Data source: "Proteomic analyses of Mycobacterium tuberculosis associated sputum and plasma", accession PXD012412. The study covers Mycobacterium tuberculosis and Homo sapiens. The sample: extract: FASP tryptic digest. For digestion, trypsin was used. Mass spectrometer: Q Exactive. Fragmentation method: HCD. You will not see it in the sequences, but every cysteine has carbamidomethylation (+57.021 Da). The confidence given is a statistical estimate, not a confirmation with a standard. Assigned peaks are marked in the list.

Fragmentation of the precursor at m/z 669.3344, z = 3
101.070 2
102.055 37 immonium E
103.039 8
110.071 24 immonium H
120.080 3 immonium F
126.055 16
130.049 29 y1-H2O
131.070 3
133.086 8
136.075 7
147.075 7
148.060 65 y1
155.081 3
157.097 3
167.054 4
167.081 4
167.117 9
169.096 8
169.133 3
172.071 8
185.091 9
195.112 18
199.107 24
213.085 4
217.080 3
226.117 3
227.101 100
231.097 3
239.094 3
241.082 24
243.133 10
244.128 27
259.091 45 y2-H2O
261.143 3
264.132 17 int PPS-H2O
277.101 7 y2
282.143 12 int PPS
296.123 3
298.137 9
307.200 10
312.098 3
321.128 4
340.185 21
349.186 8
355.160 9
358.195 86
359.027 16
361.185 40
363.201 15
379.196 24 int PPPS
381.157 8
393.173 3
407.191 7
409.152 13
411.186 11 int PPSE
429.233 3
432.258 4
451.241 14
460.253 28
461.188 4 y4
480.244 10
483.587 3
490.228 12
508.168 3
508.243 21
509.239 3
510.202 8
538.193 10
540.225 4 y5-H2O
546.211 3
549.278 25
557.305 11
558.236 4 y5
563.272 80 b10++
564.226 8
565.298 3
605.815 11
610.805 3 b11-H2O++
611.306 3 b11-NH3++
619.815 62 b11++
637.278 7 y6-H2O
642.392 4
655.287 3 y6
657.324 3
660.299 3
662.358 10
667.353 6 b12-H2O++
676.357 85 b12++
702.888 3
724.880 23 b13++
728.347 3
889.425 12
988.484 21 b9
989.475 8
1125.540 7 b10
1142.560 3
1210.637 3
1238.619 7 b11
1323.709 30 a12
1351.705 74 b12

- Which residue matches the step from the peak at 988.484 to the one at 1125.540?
  Here the gap is 137.056, a match for histidine (H) with its residue mass of 137.059.

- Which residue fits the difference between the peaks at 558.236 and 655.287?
  The match is proline (P): gap 97.051, residue mass 97.053.

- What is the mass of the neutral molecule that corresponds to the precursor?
  Take the m/z, subtract 1.00728, multiply what remains by 3, and you get 2004.981 Da.

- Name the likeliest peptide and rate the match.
  SGNTFRPEVHLLPPPSEE
Probability correct: 0.99
Also possible: none

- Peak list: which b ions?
  b9, b10, b11, b12 and b13.